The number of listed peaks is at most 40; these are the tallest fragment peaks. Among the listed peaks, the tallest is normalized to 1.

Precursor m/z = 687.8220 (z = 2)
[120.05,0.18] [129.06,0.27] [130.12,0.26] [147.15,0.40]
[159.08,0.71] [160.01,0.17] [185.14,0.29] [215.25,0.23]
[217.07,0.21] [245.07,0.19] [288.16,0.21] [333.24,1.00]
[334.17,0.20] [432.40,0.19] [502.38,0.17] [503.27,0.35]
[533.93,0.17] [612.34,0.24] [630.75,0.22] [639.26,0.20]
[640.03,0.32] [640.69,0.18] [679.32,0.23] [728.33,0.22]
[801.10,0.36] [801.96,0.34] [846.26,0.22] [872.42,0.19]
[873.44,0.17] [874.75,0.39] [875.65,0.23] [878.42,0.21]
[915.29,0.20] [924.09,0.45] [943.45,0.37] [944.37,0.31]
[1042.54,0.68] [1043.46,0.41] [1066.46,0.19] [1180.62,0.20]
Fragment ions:
147.15 → y1 +K
333.24 → y2 +W
432.40 → y3 +V
503.27 → y4 +A
878.42 → y7 +DME
1066.46 → y9 +TS
533.93 → y9++
1180.62 → y10 +N
639.26 → y11++ +P
612.34 → b6
872.42 → b8 +ME
943.45 → b9 +A
1042.54 → b10 +V
129.06 → y1-H2O
159.08 → W immonium
1043.46 → b10 iso1
Peptide: PPNTSDMEAVWK (confident)
Chemical formula: C60H91N15O20S; Calculated mass: 1373.6286 Da; Mass error: +0.7 ppm; Intensity explained: 49%; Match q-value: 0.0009; Taxon: Homo sapiens; Measured neutral mass: 1373.629 Da; Termini: one end was not made by the enzyme; Order taken from the database: T4-S5, M7-E8

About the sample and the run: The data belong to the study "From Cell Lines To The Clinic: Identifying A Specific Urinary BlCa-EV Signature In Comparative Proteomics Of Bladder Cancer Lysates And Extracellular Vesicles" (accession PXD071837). Source species: Homo sapiens. For digestion, trypsin was used. Which instrument and fragmentation? Orbitrap Eclipse and HCD. The fragment scans are low resolution (about ±0.5 m/z).